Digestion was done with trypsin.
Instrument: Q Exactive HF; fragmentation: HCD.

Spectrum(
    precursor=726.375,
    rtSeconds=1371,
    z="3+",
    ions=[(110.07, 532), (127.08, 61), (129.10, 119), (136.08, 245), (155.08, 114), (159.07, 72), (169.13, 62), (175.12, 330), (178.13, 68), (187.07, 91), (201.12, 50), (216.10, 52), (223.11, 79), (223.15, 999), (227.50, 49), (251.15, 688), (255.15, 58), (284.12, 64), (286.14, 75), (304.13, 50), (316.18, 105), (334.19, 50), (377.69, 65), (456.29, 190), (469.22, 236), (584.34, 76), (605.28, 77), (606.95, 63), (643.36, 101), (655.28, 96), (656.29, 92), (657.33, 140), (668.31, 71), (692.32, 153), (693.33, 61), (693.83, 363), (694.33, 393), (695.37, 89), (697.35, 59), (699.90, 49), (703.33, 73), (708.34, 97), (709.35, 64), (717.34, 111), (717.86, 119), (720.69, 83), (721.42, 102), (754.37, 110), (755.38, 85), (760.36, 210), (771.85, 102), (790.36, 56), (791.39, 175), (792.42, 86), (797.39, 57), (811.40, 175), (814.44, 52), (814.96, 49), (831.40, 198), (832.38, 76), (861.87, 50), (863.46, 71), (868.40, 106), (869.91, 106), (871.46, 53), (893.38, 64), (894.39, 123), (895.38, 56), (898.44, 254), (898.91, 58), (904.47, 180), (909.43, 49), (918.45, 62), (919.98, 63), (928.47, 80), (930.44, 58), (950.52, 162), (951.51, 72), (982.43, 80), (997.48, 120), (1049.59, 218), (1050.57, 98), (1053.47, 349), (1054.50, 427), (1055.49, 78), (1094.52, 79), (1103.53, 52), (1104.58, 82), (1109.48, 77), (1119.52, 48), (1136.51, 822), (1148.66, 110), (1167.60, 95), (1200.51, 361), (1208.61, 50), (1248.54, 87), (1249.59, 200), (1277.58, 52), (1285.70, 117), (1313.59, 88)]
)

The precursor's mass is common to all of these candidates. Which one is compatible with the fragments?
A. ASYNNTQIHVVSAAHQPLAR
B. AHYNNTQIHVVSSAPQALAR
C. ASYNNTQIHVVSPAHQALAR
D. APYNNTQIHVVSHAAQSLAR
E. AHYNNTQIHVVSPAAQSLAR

Option A. b and y ions matched: 13 for A, 1 for B, 10 for C, 1 for D and 1 for E.

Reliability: 0.99
Marked peaks: {"y(1)": 175.12, "y(4)": 456.29, "y(6)": 721.42, "y(9)": 950.52, "y(10)": 1049.59, "y(11)": 1148.66, "y(12)": 1285.70, "y(12)^2+": 643.36, "y(13)^2+": 699.90, "y(15)^2+": 814.44, "y(16)^2+": 871.46, "b(2)": 159.07, "b(15)^2+": 797.39, "y(17)-17^2+": 919.98, "b(3)-18": 304.13, "precursor-17^3+": 720.69, "imm. H": 110.07, "imm. Y": 136.08}
Likely interfering peptide: HIM[+15.9949]GQNVADYMR (2+), giving b(2) 251.15, y(3) 469.22, y(7) 868.40, y(9) 1053.47, y(10) 1200.51, y(11) 1313.59